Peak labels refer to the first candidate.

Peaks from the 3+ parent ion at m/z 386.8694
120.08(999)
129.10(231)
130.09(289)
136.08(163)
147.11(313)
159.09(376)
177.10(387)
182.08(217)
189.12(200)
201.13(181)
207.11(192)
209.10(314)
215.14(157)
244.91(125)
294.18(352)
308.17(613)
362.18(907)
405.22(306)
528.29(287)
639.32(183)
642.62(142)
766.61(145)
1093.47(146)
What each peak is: 120.08 = imm. F; 129.10 = y1-H2O; 130.09 = y1-NH3; 147.11 = y1; 209.10 = b2; 294.18 = y2; 308.17 = b3; 405.22 = b4; 528.29 = y4; 639.32 = y5-H2O
Matches:
1) AHVPPESFFK (prob. 0.99)
Modifications: none; Formula: C56H79N13O14; Theoretical neutral mass: 1157.5869 Da; Cleavages seen: 6 of 9; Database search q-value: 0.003; From protein: IgGFc-binding protein (FCGBP, Q9Y6R7); Species: Homo sapiens; Measured neutral mass: 1157.586 Da; Termini: one end was not made by the enzyme

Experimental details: This sample is of Homo sapiens origin. Proteolytic enzyme: trypsin. Tandem mass spectra were obtained on Orbitrap Exploris 480 by means of HCD fragmentation.